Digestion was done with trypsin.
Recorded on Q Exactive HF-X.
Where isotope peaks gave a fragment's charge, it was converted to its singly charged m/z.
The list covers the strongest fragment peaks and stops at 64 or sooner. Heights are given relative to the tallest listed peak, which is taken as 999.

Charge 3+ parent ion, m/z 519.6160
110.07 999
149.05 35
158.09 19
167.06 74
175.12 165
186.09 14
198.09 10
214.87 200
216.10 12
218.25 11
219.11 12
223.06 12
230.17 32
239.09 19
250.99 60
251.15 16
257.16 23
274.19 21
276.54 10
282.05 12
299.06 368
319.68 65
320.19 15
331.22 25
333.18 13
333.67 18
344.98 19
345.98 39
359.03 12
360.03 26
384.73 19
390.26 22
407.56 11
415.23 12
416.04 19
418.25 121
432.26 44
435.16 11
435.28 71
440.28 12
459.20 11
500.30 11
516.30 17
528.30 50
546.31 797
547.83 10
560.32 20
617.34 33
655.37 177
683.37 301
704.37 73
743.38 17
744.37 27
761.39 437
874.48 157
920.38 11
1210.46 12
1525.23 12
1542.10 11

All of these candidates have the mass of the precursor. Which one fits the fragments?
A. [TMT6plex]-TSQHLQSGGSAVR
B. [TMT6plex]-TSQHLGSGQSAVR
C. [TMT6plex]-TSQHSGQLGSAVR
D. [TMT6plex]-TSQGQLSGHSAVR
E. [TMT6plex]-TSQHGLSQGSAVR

Answer: B

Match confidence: 0.99
Marked peaks: 110.07 -> imm. H, 158.09 -> y1-17, 175.12 -> y1, 186.09 -> internal GQ, 198.09 -> internal SQ-18, 216.10 -> internal SQ, 230.17 -> cleaved tag, 251.15 -> internal HL, 257.16 -> y2-17, 274.19 -> y2, 331.22 -> b1, 333.18 -> b4-18^2, 333.67 -> b4-17^2, 390.26 -> a2, 415.23 -> y4-17, 418.25 -> b2, 432.26 -> y4, 528.30 -> b3-18, 546.31 -> b3, 560.32 -> y5, 617.34 -> y6, 655.37 -> a4, 683.37 -> b4, 704.37 -> y7, 743.38 -> y8-18, 744.37 -> y8-17, 761.39 -> y8, 874.48 -> y9